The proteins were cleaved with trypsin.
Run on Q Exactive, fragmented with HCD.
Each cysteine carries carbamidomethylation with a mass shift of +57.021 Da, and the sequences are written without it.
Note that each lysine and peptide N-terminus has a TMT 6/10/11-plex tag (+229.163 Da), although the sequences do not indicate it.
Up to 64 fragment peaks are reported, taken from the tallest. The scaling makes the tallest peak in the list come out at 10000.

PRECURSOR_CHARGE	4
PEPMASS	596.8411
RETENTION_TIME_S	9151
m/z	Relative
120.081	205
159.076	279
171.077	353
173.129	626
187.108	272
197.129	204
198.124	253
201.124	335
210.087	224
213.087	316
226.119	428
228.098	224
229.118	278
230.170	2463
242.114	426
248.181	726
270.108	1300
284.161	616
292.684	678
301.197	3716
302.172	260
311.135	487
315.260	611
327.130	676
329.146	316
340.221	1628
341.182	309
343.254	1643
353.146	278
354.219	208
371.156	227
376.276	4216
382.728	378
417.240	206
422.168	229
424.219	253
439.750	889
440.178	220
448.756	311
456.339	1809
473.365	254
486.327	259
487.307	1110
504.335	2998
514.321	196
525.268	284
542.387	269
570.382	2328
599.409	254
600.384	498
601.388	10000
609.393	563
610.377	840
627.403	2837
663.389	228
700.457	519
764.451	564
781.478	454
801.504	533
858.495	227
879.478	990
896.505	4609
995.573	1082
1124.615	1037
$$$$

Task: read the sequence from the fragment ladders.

With m/z 596.8411 and charge 4+, the precursor has a neutral mass of 2383.335 Da.

The y series is read from the C-terminus and starts from water plus a proton (19.018):
y1 376.276: +357.258 = K(+229.16)
y2 504.335: +128.059 = Q
y3 601.388: +97.053 = P
y4 700.457: +99.069 = V
y5 801.504: +101.047 = T
Difference between MH+ and the last y ion: 1582.84 = an unassigned stretch

The b series goes from the N-terminus, and its starting value is a proton (1.007):
b1 343.254: +342.247 = L/I with the terminal +229.16
b2 456.339: +113.085 = L/I
b3 570.382: +114.043 = N
b4 627.403: +57.021 = G
b6 781.478: +154.075 = tentatively G + P, order unknown
b7 896.505: +115.027 = D
b8 995.573: +99.068 = V
b9 1124.615: +129.042 = E

Across the two ladders, b 1124.615 to the complement of y 801.504: 459.23 = an unassigned stretch

Together the steps give LLNG{154.075}DVE{459.23}TVPQK, with each open stretch written as its mass. L = Leu or Ile.

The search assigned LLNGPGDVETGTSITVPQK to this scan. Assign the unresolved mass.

- PG: calculated 154.074, observed 154.075
- TGTSI: calculated 459.233, observed 459.23
The whole peptide comes to 2383.336 Da, against 2383.335 measured.

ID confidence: firm, 99%
Fragment ions:
y3	601.388
b7	896.505
y1	376.276
y3^2+	301.197
y2	504.335
b4	627.403
intact tag	230.170
b3	570.382
b2	456.339
b1	343.254
int. PGD	270.108
y2-17	487.307
b8	995.573
b9	1124.615
y15^2+	879.478
b4-17	610.377
y3-17^2+	292.684
int. GPGD	327.130
int. SI-28	173.129
int. TSI-18	284.161
a1	315.260
b6-17	764.451
b4-18	609.393
y5	801.504
y4	700.457
b6	781.478
int. PQ	226.119
int. SI	201.124
int. TG	159.076
int. VE	229.118
a3	542.387
int. TSI	302.172
y2-18	486.327
a4	599.409
int. PQ-28	198.124
int. VP	197.129